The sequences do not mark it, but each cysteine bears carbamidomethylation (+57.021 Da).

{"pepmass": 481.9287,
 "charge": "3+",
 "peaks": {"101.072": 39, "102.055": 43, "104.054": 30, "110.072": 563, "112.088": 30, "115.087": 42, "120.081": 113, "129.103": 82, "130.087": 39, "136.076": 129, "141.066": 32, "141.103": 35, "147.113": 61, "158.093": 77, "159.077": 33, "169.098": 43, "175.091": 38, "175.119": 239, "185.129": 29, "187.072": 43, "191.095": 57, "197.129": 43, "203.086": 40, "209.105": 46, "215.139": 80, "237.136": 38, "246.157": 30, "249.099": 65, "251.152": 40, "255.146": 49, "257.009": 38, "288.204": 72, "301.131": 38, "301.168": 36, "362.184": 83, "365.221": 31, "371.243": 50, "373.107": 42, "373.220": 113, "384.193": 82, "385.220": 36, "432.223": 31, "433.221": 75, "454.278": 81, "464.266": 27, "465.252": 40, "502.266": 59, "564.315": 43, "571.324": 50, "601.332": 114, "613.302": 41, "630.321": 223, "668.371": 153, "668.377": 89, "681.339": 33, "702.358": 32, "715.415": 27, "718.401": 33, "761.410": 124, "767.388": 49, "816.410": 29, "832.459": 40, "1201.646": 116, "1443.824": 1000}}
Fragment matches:
- 175.119: y1 +R
- 373.220: y3 +PT
- 502.266: y4 +E
- 630.321: y5 +Q
- 767.388: y6 +H
- 384.193: y6++
- 1201.646: y10
- 601.332: y10++
- 564.315: b5
- 158.093: y1-NH3
- 613.302: y5-NH3
- 432.223: y7-NH3++
- 362.184: b3-H2O
- 433.221: b4-H2O
- 102.055: a1
- 215.139: a2
- 101.072: imm(Q)
- 110.072: imm(H)
- 112.088: imm(R-NH3)
Best hit: ELHALLHQEPTR
Chance of being right: 99%
Competing matches: -
Mods: none; Formula: C63H102N20O19; Calculated mass: 1442.7630 Da; Precursor mass error: +0.9 ppm; Backbone bonds with an ion: 7 of 11; Protein: UvrABC system protein A (uvrA2, A0ABY3Z1G7); Residues: 243-254; Organism: Streptomyces rimosus; Neutral mass: 1442.764 Da; Order not shown by the fragments: E1-L2, H3-L5, P10-T11

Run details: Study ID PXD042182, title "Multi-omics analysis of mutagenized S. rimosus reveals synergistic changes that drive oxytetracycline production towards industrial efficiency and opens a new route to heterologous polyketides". Taxonomy: Streptomyces rimosus subsp. rimosus. Recorded for this sample: material: cells. The enzyme used for digestion was trypsin. Acquisition was done on Q Exactive HF. Fragment peaks have been charge-reduced to 1+ wherever their charge could be determined.